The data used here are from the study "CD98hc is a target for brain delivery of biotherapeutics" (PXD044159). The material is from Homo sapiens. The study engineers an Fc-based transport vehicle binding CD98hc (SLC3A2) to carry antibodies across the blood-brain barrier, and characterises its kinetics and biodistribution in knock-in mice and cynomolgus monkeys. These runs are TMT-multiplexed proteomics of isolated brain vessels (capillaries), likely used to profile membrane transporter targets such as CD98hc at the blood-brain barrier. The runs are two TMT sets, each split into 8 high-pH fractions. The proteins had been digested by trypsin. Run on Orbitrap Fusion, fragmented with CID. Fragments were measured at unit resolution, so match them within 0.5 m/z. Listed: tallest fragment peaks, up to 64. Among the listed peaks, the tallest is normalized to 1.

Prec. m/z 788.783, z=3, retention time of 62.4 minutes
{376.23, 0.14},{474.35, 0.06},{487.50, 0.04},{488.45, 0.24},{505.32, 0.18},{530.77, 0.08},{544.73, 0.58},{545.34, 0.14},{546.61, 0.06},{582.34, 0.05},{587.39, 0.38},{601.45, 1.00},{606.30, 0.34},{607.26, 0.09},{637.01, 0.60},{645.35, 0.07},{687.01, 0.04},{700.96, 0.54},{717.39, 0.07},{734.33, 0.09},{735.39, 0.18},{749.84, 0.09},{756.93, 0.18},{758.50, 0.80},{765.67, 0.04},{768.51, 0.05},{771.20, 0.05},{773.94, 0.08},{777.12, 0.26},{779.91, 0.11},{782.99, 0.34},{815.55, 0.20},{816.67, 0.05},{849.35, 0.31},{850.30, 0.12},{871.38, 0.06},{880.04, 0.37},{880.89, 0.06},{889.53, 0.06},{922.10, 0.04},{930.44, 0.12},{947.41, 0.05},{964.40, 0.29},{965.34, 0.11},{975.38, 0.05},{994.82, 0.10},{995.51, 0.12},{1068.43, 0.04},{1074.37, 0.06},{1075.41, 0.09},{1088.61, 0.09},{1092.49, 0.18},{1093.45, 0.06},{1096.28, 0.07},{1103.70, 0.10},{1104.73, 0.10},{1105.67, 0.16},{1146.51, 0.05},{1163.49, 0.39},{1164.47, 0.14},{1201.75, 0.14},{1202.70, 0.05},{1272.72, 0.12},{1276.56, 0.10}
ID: [TMT6plex]-K[TMT6plex]PYQLIAQDNETEK[TMT6plex] - 0.99
Mods: a TMT 6/10/11-plex tag on the N-terminus, a TMT 6/10/11-plex tag on K1 and a TMT 6/10/11-plex tag on K14; Elemental formula: C97[13C]12H177N22[15N]3O32; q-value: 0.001; Species: Homo sapiens; Order not fixed by the main ion series: P2-Q4
Annotated peaks: y1 at 376.23 | b4^2+ at 488.45 | y2 at 505.32 | b5^2+ at 544.73 | y7^2+ at 546.61 | y8^2+ at 582.34 | b1 at 587.39 | b6^2+ at 601.45 | y3 at 606.30 | y3 iso1 at 607.26 | b7^2+ at 637.01 | b8^2+ at 700.96 | y4-H2O at 717.39 | y4 at 735.39 | b9^2+ at 758.50 | parent-H2O^3+ at 782.99 | b10^2+ at 815.55 | y5 at 849.35 | y5 iso1 at 850.30 | b11^2+ at 880.04 | y13^2+ at 889.53 | b12^2+ at 930.44 | y6-NH3 at 947.41 | y6 at 964.40 | y6 iso1 at 965.34 | b13^2+ at 995.51 | b5 at 1088.61 | y7 at 1092.49 | y7 iso1 at 1093.45 | y8-NH3 at 1146.51 | y8 at 1163.49 | y8 iso1 at 1164.47 | b6 at 1201.75 | b6 iso1 at 1202.70 | b7 at 1272.72 | y9 at 1276.56